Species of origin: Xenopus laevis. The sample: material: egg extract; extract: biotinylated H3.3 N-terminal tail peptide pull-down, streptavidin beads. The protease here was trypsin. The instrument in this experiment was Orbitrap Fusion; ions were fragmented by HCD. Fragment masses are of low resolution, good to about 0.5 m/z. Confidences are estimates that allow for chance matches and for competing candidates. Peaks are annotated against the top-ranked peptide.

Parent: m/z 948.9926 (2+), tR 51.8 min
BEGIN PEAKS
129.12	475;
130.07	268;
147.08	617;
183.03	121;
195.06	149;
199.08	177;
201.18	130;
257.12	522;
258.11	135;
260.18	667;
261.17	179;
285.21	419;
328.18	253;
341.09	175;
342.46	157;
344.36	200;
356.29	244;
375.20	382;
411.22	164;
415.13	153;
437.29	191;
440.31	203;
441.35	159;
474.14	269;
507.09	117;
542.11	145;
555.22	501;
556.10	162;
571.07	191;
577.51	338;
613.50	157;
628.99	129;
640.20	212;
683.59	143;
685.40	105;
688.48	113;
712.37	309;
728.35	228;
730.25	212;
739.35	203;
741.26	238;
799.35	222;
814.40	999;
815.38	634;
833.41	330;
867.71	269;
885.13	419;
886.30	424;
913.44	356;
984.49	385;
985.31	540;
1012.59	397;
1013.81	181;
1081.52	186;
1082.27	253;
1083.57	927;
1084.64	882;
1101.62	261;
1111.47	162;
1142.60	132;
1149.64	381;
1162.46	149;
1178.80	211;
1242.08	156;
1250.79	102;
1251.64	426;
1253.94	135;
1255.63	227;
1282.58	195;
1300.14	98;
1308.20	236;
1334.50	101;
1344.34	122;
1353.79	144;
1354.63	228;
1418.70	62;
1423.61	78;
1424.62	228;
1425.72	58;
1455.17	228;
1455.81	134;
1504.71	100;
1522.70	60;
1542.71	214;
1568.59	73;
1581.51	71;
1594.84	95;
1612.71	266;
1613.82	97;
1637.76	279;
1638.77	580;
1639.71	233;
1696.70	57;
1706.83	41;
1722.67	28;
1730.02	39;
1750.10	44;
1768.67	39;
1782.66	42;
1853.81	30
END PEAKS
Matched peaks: 147.08 y1 +K, 260.18 y2 +I, 375.20 y3 +D, 474.14 y4 +V, 814.40 y7 +PNE, 913.44 y8 +V, 1012.59 y9 +V, 1149.64 y10 +H, 1250.79 y11 +T, 728.35 y13^2+ +GF, 1612.71 y15 +AS, 885.13 y17^2+ +GV, 285.21 b4, 356.29 b5 +A, 984.49 b11, 1083.57 b12 +V, 1423.61 b15 +PNE, 712.37 b15^2+, 1522.70 b16 +V, 1637.76 b17 +D, 1594.84 y15-H2O, 730.25 b9-H2O, 1504.71 b16-H2O, 257.12 a4, 328.18 a5, 415.13 a6, 129.12 b2 or y1-H2O, 815.38 y7 M+1, 1613.82 y15 M+1
Best candidate: AGGVASGFTHVVPNEVDIK
Confidence in the match: almost certain
Lower-ranked matches: nothing close
Calculated mass: 1895.9741 Da; Intensity explained: 43%; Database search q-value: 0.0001; Species: Xenopus laevis; Precursor neutral mass: 1895.971 Da